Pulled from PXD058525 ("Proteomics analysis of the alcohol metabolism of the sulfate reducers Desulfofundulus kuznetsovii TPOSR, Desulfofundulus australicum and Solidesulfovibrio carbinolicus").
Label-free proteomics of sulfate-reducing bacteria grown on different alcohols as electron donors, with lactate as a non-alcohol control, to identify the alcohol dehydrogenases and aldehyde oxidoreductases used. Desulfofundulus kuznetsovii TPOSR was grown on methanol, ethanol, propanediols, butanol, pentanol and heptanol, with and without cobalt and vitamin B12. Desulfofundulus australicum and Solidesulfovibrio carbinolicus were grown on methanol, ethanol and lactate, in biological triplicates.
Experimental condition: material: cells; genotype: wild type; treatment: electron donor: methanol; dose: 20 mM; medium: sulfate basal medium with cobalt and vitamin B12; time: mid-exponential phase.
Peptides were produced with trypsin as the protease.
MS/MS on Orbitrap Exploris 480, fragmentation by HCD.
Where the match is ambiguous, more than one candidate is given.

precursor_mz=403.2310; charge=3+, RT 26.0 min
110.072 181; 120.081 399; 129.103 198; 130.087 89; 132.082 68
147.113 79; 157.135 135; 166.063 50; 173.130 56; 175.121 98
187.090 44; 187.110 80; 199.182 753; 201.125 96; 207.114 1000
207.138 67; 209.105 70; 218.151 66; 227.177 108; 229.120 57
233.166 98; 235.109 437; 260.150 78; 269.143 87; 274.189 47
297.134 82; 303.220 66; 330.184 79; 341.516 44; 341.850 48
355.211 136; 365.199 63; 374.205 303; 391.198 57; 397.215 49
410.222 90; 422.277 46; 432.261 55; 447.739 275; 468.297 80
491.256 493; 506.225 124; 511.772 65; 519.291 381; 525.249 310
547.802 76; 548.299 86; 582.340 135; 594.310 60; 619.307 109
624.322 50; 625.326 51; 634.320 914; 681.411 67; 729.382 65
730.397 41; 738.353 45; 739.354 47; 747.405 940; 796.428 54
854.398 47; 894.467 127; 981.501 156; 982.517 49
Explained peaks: 120.081 imm(F), 129.103 y1-H2O+, 130.087 y1-NH3+, 147.113 y1+, 173.130 internal IS-CO, 199.182 a2+, 201.125 internal IS, 207.114 internal SF-CO, 227.177 b2+, 229.120 internal LD, 235.109 internal SF, 260.150 y4++, 303.220 y2+, 365.199 y6-H2O++, 374.205 y6++, 432.261 y3+, 447.739 y7++, 491.256 y8++, 519.291 y4+, 547.802 y9++, 548.299 y9++ M+1, 634.320 y5+, 747.405 y6+, 894.467 y7+, 981.501 y8+
Peptide call: LISFLDSERK [99%]
Calculated monoisotopic mass: 1206.6608 Da
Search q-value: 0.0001
Precursor neutral mass: 1206.671 Da
Residues the ladder does not order: none